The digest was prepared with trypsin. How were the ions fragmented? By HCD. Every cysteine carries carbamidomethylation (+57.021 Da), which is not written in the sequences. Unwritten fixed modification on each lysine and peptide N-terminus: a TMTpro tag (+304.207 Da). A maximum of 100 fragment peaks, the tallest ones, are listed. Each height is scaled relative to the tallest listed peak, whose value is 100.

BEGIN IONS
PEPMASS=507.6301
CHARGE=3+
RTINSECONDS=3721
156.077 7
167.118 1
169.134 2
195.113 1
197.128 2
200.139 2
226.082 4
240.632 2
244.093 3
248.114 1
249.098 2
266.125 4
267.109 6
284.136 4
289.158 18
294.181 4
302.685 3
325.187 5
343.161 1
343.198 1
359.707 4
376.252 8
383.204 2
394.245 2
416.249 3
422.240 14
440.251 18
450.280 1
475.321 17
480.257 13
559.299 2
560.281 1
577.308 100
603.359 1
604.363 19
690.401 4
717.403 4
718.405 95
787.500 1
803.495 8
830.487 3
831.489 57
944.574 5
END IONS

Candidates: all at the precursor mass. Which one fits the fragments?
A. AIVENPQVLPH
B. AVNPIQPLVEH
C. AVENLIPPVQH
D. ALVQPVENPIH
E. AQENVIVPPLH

Answer: C

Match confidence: 99%
Labelled peaks: 156.077 = y1, 167.118 = int. PP-CO, 169.134 = int. PV-CO, 195.113 = int. PP, 197.128 = int. PV, 226.082 = int. EN-H2O, 240.632 = y4(2+), 244.093 = int. EN, 266.125 = y2-H2O, 267.109 = y2-NH3, 284.136 = y2, 289.158 = y5(2+), 294.181 = int. PPV, 325.187 = int. PVQ, 343.161 = int. VEN, 376.252 = b1, 383.204 = y3, 422.240 = int. PPVQ, 475.321 = b2, 480.257 = y4, 560.281 = y5-NH3, 577.308 = y5, 604.363 = b3, 718.405 = b4, 803.495 = a5, 831.489 = b5, 944.574 = b6